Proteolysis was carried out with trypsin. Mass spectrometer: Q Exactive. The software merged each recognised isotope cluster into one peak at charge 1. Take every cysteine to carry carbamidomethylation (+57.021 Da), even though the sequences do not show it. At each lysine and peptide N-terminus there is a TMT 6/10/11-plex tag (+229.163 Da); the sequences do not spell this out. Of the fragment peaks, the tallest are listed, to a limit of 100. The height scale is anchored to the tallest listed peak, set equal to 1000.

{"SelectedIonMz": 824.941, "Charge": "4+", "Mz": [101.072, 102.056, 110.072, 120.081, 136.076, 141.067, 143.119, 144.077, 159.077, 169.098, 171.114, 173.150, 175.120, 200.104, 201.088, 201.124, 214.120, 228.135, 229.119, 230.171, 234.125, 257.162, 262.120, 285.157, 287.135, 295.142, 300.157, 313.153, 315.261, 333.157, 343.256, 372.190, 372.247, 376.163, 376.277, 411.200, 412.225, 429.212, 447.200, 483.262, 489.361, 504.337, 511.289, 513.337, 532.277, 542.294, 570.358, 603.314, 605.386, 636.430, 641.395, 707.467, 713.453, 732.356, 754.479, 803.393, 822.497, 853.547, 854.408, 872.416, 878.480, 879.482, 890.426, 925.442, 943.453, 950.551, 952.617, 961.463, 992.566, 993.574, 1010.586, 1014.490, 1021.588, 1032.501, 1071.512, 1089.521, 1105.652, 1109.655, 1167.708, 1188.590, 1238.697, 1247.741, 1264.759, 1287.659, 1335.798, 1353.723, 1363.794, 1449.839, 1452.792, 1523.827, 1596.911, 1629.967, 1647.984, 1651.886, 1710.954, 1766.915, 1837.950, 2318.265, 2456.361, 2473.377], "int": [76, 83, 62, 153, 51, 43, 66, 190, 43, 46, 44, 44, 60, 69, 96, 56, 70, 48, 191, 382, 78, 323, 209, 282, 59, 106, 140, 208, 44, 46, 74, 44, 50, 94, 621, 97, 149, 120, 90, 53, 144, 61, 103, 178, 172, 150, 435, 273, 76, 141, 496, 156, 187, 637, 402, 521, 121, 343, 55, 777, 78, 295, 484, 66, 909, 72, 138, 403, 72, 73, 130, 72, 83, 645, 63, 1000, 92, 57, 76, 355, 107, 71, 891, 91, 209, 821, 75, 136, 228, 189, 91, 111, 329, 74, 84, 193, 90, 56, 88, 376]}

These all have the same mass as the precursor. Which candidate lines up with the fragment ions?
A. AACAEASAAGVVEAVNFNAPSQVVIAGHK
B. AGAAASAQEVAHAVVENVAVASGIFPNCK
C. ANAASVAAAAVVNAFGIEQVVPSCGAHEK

A, peptide AACAEASAAGVVEAVNFNAPSQVVIAGHK. How many b and y ions does each candidate match? 24 for A, 1 for B and 2 for C.

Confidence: very high
Fragment assignments:
- 101.072: Imm-Q
- 102.056: Imm-E
- 110.072: Imm-H
- 120.081: Imm-F
- 141.067: internal AS-H2O
- 143.119: internal AV-CO
- 159.077: internal AS
- 169.098: internal AP
- 171.114: internal AV
- 200.104: internal AAG
- 201.088: internal AE
- 201.124: internal VE-CO
- 214.120: internal VN
- 228.135: internal QV
- 229.119: internal VE
- 230.171: whole tag
- 234.125: internal NF-CO
- 262.120: internal NF
- 285.157: internal AVN
- 287.135: internal SAAG
- 295.142: internal PSQ-H2O
- 300.157: internal VEA
- 313.153: internal PSQ
- 333.157: internal FNA
- 372.247: b2
- 376.163: internal NFN
- 376.277: y1
- 447.200: internal NFNA
- 511.289: internal PSQVV
- 513.337: y2
- 532.277: b3
- 570.358: y3
- 603.314: b4
- 641.395: y4
- 732.356: b5
- 754.479: y5
- 803.393: b6
- 853.547: y6
- 872.416: b7-H2O
- 890.426: b7
- 943.453: b8-H2O
- 952.617: y7
- 961.463: b8
- 1014.490: b9-H2O
- 1032.501: b9
- 1071.512: b10-H2O
- 1089.521: b10
- 1167.708: y9
- 1188.590: b11
- 1247.741: y10-NH3
- 1264.759: y10
- 1287.659: b12
- 1335.798: y11
- 1449.839: y12
- 1596.911: y13
- 1710.954: y14